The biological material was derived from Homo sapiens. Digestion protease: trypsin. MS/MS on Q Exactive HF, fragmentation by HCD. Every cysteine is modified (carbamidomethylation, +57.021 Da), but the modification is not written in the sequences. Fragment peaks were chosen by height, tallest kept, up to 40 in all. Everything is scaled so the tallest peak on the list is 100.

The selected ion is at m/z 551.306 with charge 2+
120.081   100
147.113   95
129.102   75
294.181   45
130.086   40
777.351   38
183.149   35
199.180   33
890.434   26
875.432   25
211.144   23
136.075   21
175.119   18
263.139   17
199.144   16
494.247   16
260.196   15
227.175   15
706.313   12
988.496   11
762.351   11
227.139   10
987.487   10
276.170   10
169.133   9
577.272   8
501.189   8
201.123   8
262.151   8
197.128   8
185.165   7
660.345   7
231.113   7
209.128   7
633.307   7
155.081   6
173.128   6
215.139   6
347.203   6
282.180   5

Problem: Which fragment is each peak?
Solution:
ion	m/z
y1 +K	147.113
y2 +L	260.196
y5 +EED	633.307
y6 +E	762.351
y7 +L	875.432
b2 +LL	227.175
y1-H2O	129.102
y1-NH3	130.086
a2	199.180

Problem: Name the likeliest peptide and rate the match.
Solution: LLLEEEDLK 99%